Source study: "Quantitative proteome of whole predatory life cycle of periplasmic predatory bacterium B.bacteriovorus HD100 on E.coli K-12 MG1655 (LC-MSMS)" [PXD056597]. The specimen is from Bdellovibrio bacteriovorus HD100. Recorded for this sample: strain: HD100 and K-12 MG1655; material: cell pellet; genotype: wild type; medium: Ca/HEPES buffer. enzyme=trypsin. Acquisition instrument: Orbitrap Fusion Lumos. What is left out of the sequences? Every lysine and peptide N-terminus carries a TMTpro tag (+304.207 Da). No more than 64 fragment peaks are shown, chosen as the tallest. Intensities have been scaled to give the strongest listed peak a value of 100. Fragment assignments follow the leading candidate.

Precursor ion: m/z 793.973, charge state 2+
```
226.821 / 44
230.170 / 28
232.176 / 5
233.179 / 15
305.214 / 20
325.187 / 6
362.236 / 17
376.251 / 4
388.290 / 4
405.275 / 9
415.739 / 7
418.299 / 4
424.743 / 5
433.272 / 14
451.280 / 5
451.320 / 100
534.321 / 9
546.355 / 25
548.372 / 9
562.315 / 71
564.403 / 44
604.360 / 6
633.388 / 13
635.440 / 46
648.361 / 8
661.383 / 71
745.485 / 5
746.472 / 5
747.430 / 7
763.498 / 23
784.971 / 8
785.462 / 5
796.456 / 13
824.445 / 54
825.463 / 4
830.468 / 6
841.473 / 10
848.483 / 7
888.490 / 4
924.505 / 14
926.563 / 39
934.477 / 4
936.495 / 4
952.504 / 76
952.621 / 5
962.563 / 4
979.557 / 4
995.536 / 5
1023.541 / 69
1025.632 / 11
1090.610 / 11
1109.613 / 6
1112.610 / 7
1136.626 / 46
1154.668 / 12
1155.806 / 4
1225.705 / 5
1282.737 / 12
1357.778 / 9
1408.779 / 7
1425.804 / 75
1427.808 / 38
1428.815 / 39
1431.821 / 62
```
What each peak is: y1 = 451.320, y2 = 564.403, y3 = 635.440, y4 = 763.498, y5 = 926.563, y6 = 1025.632, y7 = 1154.668, y8 = 1225.705, b1 = 362.236, b2 = 433.272, b3 = 562.315, b4 = 661.383, b5 = 824.445, b6 = 952.504, b7 = 1023.541, b8 = 1136.626, y4-H2O = 745.485, y4-NH3 = 746.472, a2 = 405.275, a3 = 534.321, a4 = 633.388, a5 = 796.456, a6 = 924.505, p-H2O 2+ = 784.971, p-NH3 2+ = 785.462, cleaved tag = 305.214
Possible identities:
1. GAEVYQAIK - confident, 99%
PTMs: only the fixed ones; Backbone bonds with an ion: 8 of 8; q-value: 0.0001; Source protein: Cation efflux system protein, AcrB/AcrD/AcrF family protein (Bd2226, Q6ML00); Location: 657-665; Taxon: Bdellovibrio bacteriovorus; Neutral mass: 1585.931 Da; Order not shown by the fragments: none